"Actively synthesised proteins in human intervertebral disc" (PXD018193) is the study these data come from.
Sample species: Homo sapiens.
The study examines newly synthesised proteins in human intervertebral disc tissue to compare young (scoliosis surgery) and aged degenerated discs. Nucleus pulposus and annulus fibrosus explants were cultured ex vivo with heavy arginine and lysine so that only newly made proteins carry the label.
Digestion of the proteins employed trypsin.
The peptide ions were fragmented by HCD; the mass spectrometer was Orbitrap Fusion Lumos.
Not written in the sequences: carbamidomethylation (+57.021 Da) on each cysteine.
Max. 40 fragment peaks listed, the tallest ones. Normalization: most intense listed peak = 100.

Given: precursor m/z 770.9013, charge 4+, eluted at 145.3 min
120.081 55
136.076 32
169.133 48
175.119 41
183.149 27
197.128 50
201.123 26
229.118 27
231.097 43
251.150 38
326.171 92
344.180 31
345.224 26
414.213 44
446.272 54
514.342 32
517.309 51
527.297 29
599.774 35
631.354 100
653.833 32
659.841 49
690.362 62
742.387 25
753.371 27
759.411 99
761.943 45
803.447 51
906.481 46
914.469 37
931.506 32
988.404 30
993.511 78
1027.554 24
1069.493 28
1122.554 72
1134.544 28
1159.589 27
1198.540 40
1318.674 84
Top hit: IHYLYLQNNFITELPVESFQNATGLR
Confidence in the match: 99%
Other contenders: none
Modifications: none | Calculated monoisotopic mass: 3079.5767 Da | Mass error: -0.2 ppm | Bonds covered: 18 of 25 | Source protein: Prolargin (PRELP, P51888) | Neutral mass: 3079.576 Da | Residues the ladder does not order: I1-H2, I11-L14, P15-V16, G24-L25
Fragment assignments: {"120.081": "imm F", "136.076": "imm Y", "169.133": "internal PV-CO", "175.119": "y1+", "197.128": "internal PV", "201.123": "internal VE-CO", "229.118": "internal VE", "231.097": "internal TE", "251.150": "b2+", "326.171": "internal PVE", "344.180": "internal ITE", "345.224": "y3+", "414.213": "b3+", "446.272": "y4+", "517.309": "y5+", "527.297": "b4+", "631.354": "y6+", "653.833": "b10++", "659.841": "y12++", "690.362": "b5+", "742.387": "y7-NH3+", "759.411": "y7+", "803.447": "b6+", "906.481": "y8+", "914.469": "b7-NH3+", "931.506": "b7+", "993.511": "y9+", "1122.554": "y10+", "1159.589": "b9+", "1318.674": "y12+"}